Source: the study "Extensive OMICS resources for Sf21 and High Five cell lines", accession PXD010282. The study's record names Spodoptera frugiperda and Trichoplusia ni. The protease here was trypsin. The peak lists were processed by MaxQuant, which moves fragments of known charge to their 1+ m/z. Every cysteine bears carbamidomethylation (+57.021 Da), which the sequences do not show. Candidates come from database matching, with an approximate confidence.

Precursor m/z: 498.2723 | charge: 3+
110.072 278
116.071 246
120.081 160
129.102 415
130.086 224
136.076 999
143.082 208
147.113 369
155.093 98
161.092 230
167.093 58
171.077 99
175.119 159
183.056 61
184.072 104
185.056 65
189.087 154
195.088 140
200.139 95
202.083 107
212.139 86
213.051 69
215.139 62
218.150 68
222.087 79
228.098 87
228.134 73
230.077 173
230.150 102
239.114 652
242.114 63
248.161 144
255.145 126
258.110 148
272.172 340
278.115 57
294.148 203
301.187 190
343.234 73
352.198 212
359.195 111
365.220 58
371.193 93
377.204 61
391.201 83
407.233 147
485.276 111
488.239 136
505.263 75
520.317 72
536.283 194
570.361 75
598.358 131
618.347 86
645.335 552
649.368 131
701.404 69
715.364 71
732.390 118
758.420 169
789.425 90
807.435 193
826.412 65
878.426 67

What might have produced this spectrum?
KVQEIYNLQETK
Probability: 99%

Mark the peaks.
{"y1 +K": 147.113, "y2 +T": 248.161, "y3 +E": 377.204, "y4 +Q": 505.263, "y5 +L": 618.347, "y6 +N": 732.390, "b4": 485.276, "b5 +I": 598.358, "y1-H2O": 129.102, "y1-NH3": 130.086, "y2-H2O": 230.150, "y2-NH3^2": 116.071, "y3-H2O": 359.195, "y4-NH3": 488.239, "y6-NH3": 715.364, "y7-NH3": 878.426, "a5": 570.361, "internal QEI": 371.193, "internal IYN": 391.201, "imm Y": 136.076}

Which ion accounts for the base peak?
That peak, m/z 136.076, is imm Y: the immonium ion of tyrosine.

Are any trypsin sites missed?
Uncut after K1; total 1.

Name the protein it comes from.
DNA repair protein RAD50 (LOC118268905, A0A9R0E989, Spodoptera frugiperda), residues 882 to 893 (shared; other genes: 2).